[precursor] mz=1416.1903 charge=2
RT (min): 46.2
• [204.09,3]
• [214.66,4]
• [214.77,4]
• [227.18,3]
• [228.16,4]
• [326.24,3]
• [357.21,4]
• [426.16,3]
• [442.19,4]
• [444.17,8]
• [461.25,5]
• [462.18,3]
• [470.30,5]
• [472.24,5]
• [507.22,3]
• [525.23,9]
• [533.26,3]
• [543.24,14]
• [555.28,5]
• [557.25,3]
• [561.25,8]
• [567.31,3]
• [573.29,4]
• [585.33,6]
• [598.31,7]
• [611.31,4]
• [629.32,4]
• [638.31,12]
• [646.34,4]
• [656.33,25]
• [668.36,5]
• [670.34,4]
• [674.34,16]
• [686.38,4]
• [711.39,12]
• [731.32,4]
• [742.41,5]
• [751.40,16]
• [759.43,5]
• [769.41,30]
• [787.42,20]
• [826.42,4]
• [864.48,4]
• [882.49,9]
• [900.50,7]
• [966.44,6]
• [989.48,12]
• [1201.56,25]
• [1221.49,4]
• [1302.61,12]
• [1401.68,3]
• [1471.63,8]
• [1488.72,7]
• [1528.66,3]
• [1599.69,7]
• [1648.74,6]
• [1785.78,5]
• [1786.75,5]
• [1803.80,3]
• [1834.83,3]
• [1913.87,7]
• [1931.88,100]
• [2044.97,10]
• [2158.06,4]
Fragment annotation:
ion	m/z
internal LL	227.18
internal VLL	326.24
internal GSVL	357.21
b5-H2O+	444.17
y4+	461.25
b5+	462.18
a6+	533.26
b6-H2O+	543.24
internal IPWC(cam)	557.25
b6+	561.25
y5+	598.31
a7+	646.34
b7-H2O+	656.33
b7+	674.34
y6+	711.39
internal PWC(cam)SVT	731.32
a8+	759.43
b8-H2O+	769.41
b8+	787.42
y7+	826.42
b9-H2O+	882.49
b9+	900.50
y16++	966.44
y8+	989.48
y10+	1201.56
y11+	1302.61
y12+	1401.68
y13+	1488.72
y14+	1648.74
y15+	1834.83
y16-H2O+	1913.87
y16+	1931.88
y17+	2044.97
y18+	2158.06
Top candidate: TTDGSVLLIPWC(cam)SVTPDYDLHGAWK (99%)
Mods: carbamidomethylation on C12 | Precursor error: +0.9 ppm | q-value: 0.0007 | Source protein: Fibronectin type-II domain-containing protein (LOC100070087, A0A3Q2HNU3) | Residues: 104-128 | Organism: Equus caballus | Observed mass: 2830.366 Da | Termini: one end was not made by the enzyme | Order not fixed by the main ion series: T1-S5, P16-D17, G22-K25

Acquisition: Sample origin: Equus caballus. Ejaculates separated into seminal plasma and sperm pellet; proteins digested and analysed by Vanquish nanoLC with Orbitrap Exploris 240 in DDA mode; Sequest HT search against horse UniProt proteome, 1% FDR. Cleaved with trypsin. Fragmentation = HCD.